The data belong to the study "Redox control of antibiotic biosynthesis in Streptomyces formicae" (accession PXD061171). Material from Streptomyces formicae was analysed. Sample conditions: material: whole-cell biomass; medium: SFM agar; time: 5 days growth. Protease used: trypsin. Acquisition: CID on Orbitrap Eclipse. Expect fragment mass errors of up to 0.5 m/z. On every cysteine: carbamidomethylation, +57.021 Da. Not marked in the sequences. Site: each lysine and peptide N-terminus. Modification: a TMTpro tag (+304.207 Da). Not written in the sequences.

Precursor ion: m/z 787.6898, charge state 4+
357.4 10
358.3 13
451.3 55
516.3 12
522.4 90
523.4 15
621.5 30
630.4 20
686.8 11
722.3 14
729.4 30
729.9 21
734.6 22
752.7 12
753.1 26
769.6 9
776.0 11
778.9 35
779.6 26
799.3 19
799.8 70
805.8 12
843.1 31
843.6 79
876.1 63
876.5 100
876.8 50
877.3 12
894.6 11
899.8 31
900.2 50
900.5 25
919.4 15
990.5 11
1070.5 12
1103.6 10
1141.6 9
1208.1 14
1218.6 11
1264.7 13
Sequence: RVEPALTEGAEVPDLDGSTTALVAK
Chance of being right: 90%
PTMs: only the fixed ones; Formula: C125[13C]14H233N31[15N]4O46; Theoretical neutral mass: 3146.7320 Da; Error: -0.6 ppm; Share of listed intensity explained: 34%; Protein: Glucose-6-phosphate isomerase (pgi, A0A291Q622); Protein's organism: Streptomyces formicae
Identified fragments: 451.3 = y1 | 522.4 = y2 | 621.5 = y3 | 734.6 = y4 | 805.8 = y5 | 729.4 = b11++ | 778.9 = b12++ | 1208.1 = b21++ | 769.6 = b4-NH3 | 876.1 = b14-H2O++ | 523.4 = y2 13C